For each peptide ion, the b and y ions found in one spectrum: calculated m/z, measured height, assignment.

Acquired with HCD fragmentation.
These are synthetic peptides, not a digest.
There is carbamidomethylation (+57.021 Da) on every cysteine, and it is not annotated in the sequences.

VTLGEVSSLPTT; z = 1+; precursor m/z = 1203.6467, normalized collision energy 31
[201.123,137] b2
[221.113,42] y2
[314.207,51] b3
[318.166,878] y3
[371.229,208] b4
[431.250,229] y4
[500.271,999] b5
[599.340,617] b6
[686.372,206] b7
[704.383,51] y7
[773.404,165] b8
[886.488,124] b9

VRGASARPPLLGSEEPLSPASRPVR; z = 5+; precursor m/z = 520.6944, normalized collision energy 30
[175.119,38] y1
[186.124,7] y3++
[298.175,18] b9+++
[343.209,16] y6++
[349.706,17] b7++
[360.549,281] y10+++
[371.240,15] y3
[391.735,114] y7++
[398.233,15] b8++
[435.251,243] y8++
[464.597,7] b14+++
[491.793,186] y9++
[503.301,206] b10++
[540.320,999] y10++
[542.305,10] b6
[559.843,135] b11++
[588.354,203] b12++
[604.841,88] y11++
[631.870,166] b13++
[669.362,32] y12++
[696.391,409] b14++
[712.878,9] y13++
[741.389,32] y14++
[760.913,238] b15++

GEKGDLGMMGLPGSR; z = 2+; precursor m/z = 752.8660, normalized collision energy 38
[175.119,270] y1
[187.071,76] b2
[262.151,37] y2
[315.166,42] b3
[319.172,43] y3
[372.188,117] b4
[416.225,786] y4
[487.215,205] b5
[529.309,75] y5
[586.331,364] y6
[600.299,48] b6
[657.320,50] b7
[659.834,136] y13++
[717.371,413] y7
[848.412,269] y8
[905.433,999] y9
[1018.517,736] y10
[1133.544,225] y11
[1190.566,669] y12
[1318.661,51] y13

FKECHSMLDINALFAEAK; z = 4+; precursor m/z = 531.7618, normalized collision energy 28
[147.113,76] y1
[218.150,149] y2
[283.153,95] y5++
[339.695,39] y6++
[347.193,65] y3
[405.213,29] b3
[418.230,251] y4
[482.888,9] b12+++
[517.233,36] b8++
[565.298,999] y5
[574.747,516] b9++
[631.289,272] b10++
[678.382,218] y6
[688.310,460] b11++
[702.303,16] b5
[723.829,423] b12++
[749.419,129] y7
[780.371,33] b13++
[1033.459,12] b8
[1148.486,39] b9
[1261.570,15] b10

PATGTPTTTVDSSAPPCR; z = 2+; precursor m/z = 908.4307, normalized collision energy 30
[169.097,126] b2
[175.119,29] y1
[270.145,128] b3
[327.166,98] b4
[428.214,350] b5
[432.202,51] y3
[525.267,21] b6
[529.255,347] y4
[600.292,44] y5
[626.314,22] b7
[687.324,25] y6
[694.827,194] y13++
[745.351,29] y14++
[774.356,183] y7
[824.386,66] y16++
[889.383,184] y8
[988.452,88] y9
[1042.505,47] b11
[1089.499,109] y10
[1190.547,78] y11
[1287.606,27] b14
[1291.595,68] y12
[1388.647,999] y13
[1489.695,49] y14
[1546.717,91] y15
[1647.764,34] y16